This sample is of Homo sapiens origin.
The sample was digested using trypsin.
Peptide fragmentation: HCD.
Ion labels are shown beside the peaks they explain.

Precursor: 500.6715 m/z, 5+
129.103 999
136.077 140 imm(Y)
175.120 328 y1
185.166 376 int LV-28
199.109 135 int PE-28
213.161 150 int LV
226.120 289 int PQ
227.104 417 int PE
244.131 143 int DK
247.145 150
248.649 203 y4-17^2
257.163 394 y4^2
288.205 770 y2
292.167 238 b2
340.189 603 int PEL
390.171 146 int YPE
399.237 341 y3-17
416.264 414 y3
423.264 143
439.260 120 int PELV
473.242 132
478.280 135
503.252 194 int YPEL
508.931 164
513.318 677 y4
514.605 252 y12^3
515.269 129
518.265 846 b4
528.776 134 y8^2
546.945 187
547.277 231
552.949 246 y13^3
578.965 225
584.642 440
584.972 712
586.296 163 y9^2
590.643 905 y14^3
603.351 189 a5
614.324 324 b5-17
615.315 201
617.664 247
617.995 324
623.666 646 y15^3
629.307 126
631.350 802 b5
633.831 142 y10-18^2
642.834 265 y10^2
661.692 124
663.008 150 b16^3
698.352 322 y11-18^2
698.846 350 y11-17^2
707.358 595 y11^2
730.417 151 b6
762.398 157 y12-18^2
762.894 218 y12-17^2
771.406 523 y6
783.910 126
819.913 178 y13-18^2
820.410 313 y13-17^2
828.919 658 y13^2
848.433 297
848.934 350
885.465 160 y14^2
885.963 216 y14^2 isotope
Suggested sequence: KYPELVLDKELDREEEPQLR - almost certain
PTMs: none
Elemental formula: C110H179N29O37
Theoretical neutral mass: 2498.3017 Da
Precursor error: +7.8 ppm
Intensity explained: 73%
Taxon: Homo sapiens
Precursor neutral mass: 2498.321 Da
Order not shown by the fragments: K1-Y2, P3-E4, R13-E14